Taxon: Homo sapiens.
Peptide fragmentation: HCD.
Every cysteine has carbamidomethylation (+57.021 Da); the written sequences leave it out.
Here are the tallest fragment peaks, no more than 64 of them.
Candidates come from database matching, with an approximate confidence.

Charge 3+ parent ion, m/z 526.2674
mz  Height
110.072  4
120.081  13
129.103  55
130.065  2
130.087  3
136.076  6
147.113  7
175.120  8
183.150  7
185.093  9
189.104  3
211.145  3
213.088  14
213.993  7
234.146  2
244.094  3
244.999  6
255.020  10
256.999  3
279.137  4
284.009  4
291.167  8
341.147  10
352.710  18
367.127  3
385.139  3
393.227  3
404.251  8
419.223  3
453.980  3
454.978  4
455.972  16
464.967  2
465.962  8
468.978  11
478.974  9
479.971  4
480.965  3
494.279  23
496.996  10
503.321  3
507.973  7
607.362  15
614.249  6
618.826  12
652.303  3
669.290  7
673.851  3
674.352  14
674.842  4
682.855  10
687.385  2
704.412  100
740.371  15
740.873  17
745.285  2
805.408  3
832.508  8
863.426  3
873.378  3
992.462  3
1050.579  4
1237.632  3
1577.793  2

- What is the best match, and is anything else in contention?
  PDQGESMKPLTFAR (0.99)

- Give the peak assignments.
  120.081 [imm. F] | 175.120 [y1] | 183.150 [PL-CO internal] | 185.093 [a2] | 211.145 [PL internal] | 213.088 [b2] | 244.094 [DQ internal] | 341.147 [b3] | 352.710 [y6^2] | 393.227 [y3] | 494.279 [y4] | 607.362 [y5] | 614.249 [b6] | 618.826 [y11^2] | 673.851 [y12-H2O^2] | 682.855 [y12^2] | 687.385 [y6-NH3] | 704.412 [y6] | 740.371 [y13^2] | 740.873 [y13^2 M+1] | 745.285 [b7] | 832.508 [y7] | 873.378 [b8] | 1050.579 [y9]